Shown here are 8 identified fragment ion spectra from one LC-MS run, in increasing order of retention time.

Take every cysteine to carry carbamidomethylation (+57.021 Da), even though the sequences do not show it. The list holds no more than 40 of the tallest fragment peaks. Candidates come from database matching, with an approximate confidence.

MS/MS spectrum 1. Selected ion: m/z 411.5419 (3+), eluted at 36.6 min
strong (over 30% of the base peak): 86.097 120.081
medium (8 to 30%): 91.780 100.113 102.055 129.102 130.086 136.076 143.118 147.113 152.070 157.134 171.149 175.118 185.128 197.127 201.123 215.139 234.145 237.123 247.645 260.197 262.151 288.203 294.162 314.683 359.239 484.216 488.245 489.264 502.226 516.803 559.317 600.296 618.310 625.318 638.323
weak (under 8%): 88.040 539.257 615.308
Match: ERESLENDLK
Confidence: high
Modifications: none
Share of listed intensity explained: 44%
Annotated peaks: 147.11 [y1], 260.20 [y2], 489.26 [y4], 618.31 [y5], 502.23 [b4], 615.31 [b5], 129.10 [y1-18], 130.09 [y1-17], 600.30 [y5-18], 484.22 [b4-18], 102.06 [a1], 86.10 [immonium L/I], 88.04 [immonium D]

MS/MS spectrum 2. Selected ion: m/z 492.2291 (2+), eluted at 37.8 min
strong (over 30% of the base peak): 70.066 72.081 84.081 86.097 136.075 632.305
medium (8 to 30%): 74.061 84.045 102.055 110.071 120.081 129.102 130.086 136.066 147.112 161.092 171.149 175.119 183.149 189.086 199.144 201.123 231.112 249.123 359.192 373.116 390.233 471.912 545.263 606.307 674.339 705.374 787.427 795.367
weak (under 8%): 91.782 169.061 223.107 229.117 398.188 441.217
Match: TSYPDCIK
Confidence: fairly high
Modifications: only the fixed ones
Share of listed intensity explained: 53%
Annotated peaks: 147.11 [y1], 632.31 [y5], 795.37 [y6], 398.19 [y6^2], 189.09 [b2], 129.10 [y1-18], 130.09 [y1-17], 74.06 [a1], 161.09 [a2], 373.12 [int PDC], 70.07 [immonium P], 84.08 [immonium K-17], 86.10 [immonium L/I], 136.08 [immonium Y]

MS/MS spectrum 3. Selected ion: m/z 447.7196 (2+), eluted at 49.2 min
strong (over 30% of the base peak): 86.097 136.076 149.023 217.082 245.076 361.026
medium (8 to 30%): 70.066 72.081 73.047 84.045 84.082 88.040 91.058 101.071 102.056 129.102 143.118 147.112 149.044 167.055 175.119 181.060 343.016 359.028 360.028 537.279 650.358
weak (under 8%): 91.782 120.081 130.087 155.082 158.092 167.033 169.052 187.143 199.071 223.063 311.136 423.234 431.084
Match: DEINFTR
Confidence: fairly high
Modifications: none
Share of listed intensity explained: 33%
Annotated peaks: 175.12 [y1], 423.23 [y3], 537.28 [y4], 650.36 [y5], 245.08 [b2], 158.09 [y1-17], 88.04 [a1], 217.08 [a2], 84.05 [immonium E-18], 86.10 [immonium L/I], 102.06 [immonium E], 120.08 [immonium F]

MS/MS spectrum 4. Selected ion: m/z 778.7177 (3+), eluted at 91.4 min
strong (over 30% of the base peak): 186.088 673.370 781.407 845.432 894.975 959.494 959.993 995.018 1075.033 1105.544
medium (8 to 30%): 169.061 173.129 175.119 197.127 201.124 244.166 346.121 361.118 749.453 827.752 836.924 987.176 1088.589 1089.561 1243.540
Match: GQCAEVQTDTRPWSGPYILR
Confidence: fairly high
Modifications: only the fixed ones
Share of listed intensity explained: 81%
Annotated peaks: 175.12 [y1], 1088.59 [y9], 673.37 [y11^2], 781.41 [y13^2], 845.43 [y14^2], 894.98 [y15^2], 959.49 [y16^2], 995.02 [y17^2], 1075.03 [y18^2], 186.09 [b2], 346.12 [b3], 836.92 [y14-17^2], 169.06 [b2-17], 361.12 [int CAE], 959.99 [y16^2 isotope]

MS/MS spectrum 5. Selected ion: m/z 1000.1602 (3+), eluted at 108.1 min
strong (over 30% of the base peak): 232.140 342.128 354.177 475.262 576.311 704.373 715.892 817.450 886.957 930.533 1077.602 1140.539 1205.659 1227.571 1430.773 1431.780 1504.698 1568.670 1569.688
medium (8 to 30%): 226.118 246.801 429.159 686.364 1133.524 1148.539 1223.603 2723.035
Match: GLTM[Oxidation]LDHEQVSPEDPGAQFLIQTGSVGR
Confidence: fairly high
Modifications: oxidation on M4
Share of listed intensity explained: 82%
Annotated peaks: 232.14 [y2], 475.26 [y5], 576.31 [y6], 704.37 [y7], 817.45 [y8], 930.53 [y9], 1077.60 [y10], 1205.66 [y11], 1430.77 [y14], 715.89 [y14^2], 1140.54 [b10], 1227.57 [b11], 1568.67 [b14], 686.36 [y7-18], 1504.70 [b14-64], 226.12 [int PGA], 342.13 [int PED], 354.18 [int PGAQ], 429.16 [int SPED], 1431.78 [y14 isotope]

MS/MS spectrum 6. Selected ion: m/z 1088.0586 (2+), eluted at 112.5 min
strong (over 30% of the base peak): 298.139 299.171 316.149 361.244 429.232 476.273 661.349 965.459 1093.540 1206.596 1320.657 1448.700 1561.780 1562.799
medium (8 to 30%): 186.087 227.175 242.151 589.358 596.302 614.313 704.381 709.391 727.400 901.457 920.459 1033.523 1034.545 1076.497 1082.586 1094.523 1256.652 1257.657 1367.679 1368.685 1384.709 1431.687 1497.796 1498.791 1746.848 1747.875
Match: DSILGQLQNLQNM[Oxidation]DLDTIK
Confidence: fairly high
Modifications: oxidation on M13
Share of listed intensity explained: 83%
Annotated peaks: 361.24 [y3], 476.27 [y4], 589.36 [y5], 704.38 [y6], 965.46 [y8], 1093.54 [y9], 1206.60 [y10], 1320.66 [y11], 1448.70 [y12], 1561.78 [y13], 1746.85 [y15], 316.15 [b3], 429.23 [b4], 614.31 [b6], 727.40 [b7], 1082.59 [b10], 901.46 [y8-64], 1076.50 [y9-17], 1256.65 [y11-64], 1384.71 [y12-64], 1431.69 [y12-17], 1497.80 [y13-64], 298.14 [b3-18], 596.30 [b6-18], 709.39 [b7-18], 186.09 [int GQ], 227.18 [int IL], 242.15 [int QL], 299.17 [int LGQ], 1257.66 [y11-64 isotope], 1498.79 [y13-64 isotope]

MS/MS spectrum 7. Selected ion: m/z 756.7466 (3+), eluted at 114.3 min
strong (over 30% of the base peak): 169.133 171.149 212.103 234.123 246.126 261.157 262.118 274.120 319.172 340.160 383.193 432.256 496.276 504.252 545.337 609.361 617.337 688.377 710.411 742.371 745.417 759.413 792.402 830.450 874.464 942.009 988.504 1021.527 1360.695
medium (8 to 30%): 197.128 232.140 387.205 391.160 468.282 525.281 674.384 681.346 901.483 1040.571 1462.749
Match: VVPVADIITPNQFEAELLSGR
Confidence: fairly high
Modifications: none
Share of listed intensity explained: 42%
Annotated peaks: 232.14 [y2], 319.17 [y3], 432.26 [y4], 545.34 [y5], 674.38 [y6], 745.42 [y7], 874.46 [y8], 1021.53 [y9], 1360.70 [y12], 171.15 [a2], 340.16 [int PNQ], 383.19 [int PVAD], 496.28 [int PVADI], 609.36 [int PVADII]
Another precursor seems to contribute: NFESLSEAFSVASAAAALSQNR (3+, m/z 757.37): 262.12 [b2], 391.16 [b3], 504.25 [y4], 617.34 [y5], 688.38 [y6], 759.41 [y7], 830.45 [y8], 901.48 [y9]

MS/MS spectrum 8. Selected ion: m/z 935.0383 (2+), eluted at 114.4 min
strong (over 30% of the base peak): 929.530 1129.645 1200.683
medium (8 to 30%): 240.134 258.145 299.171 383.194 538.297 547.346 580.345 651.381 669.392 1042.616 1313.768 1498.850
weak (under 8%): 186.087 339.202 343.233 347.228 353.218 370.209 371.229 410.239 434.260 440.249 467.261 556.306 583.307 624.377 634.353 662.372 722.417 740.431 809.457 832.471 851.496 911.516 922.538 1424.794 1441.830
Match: ASVLGQLASLPGLDLSSLK
Confidence: high
Modifications: none
Share of listed intensity explained: 93%
Annotated peaks: 347.23 [y3], 434.26 [y4], 547.35 [y5], 662.37 [y6], 832.47 [y8], 929.53 [y9], 1042.62 [y10], 1129.65 [y11], 1200.68 [y12], 1313.77 [y13], 1441.83 [y14], 1498.85 [y15], 258.15 [b3], 371.23 [b4], 556.31 [b6], 669.39 [b7], 740.43 [b8], 911.52 [y9-18], 1424.79 [y14-17], 240.13 [b3-18], 353.22 [b4-18], 410.24 [b5-18], 538.30 [b6-18], 651.38 [b7-18], 722.42 [b8-18], 809.46 [b9-18], 922.54 [b10-18], 343.23 [a4], 186.09 [int GQ], 299.17 [int LGQ], 370.21 [int GQLA], 383.19 [int PGLD], 583.31 [int PGLDLS]

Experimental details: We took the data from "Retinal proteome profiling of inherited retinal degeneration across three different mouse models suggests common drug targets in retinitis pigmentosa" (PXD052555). The sample originates from Mus musculus. Protease for the digest: trypsin. How were the spectra acquired? On Q Exactive, using HCD.